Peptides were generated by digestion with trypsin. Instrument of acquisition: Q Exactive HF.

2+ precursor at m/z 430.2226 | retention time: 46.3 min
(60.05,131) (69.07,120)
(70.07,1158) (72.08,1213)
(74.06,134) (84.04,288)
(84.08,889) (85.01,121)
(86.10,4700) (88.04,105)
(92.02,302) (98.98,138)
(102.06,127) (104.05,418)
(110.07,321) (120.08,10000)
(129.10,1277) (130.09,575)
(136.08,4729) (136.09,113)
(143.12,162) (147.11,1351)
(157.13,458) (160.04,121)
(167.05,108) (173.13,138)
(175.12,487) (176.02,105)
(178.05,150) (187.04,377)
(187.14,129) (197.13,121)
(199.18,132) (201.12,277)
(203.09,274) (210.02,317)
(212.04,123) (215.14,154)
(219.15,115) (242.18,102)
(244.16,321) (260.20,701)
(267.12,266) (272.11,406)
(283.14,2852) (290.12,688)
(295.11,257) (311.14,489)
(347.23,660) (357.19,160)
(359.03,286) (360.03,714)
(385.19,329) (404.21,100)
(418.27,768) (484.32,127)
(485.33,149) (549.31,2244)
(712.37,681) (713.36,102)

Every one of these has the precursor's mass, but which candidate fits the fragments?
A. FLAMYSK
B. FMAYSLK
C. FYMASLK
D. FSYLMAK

Answer: C, FYMASLK.

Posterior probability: 99%
Explained peaks: immonium S 60.05, immonium K-NH3 84.08, immonium L/I 86.10, immonium M 104.05, immonium F 120.08, y1-H2O 129.10, y1-NH3 130.09, immonium Y 136.08, y1 147.11, y4-NH3++ 201.12, MA internal 203.09, y2-H2O 242.18, y2 260.20, YM-CO internal 267.12, MAS-H2O internal 272.11, a2 283.14, MAS internal 290.12, YM internal 295.11, b2 311.14, y3 347.23, y4 418.27, y5 549.31, y6 712.37